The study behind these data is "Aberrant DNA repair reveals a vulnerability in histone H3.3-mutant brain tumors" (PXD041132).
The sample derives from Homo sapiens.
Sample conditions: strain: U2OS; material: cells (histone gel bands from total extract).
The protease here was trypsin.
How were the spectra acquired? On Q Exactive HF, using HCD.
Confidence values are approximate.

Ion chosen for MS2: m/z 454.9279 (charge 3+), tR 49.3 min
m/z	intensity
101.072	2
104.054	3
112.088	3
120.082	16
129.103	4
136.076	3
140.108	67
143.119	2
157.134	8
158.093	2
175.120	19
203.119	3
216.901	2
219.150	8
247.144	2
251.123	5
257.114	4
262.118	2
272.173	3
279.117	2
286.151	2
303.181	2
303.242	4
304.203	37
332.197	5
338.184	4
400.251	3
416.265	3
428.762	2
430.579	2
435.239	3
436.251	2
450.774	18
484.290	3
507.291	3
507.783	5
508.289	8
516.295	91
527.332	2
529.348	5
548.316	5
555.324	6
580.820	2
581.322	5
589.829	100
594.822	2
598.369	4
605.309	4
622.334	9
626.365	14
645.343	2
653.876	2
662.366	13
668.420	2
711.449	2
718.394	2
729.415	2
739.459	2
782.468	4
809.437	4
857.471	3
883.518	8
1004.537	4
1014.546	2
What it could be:
1. K[+56.0262]FMTNRLLQR, 0.90
Calculated monoisotopic mass: 1361.7602 Da | Precursor mass error: +1.2 ppm | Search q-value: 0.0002 | Protein match: Small ribosomal subunit protein eS24 (RPS24, P62847) | Position in protein: 11-20 | Order not fixed by the main ion series: N5-R6
Identified fragments:
mz,ion
101.072,Q immonium
104.054,M immonium
112.088,R-NH3 immonium
120.082,F immonium
157.134,a1+
158.093,y1-NH3+
175.120,y1+
251.123,internal FM-CO
279.117,internal FM
286.151,y2-NH3+
303.181,y2+
304.203,a2+
332.197,b2+
400.251,y6++
416.265,y3+
450.774,y7++
507.291,y8-H2O++
507.783,y8-NH3++
516.295,y8++
529.348,y4+
580.820,y9-H2O++
581.322,y9-NH3++
589.829,y9++
668.420,y5-NH3+
782.468,y6-NH3+
883.518,y7-NH3+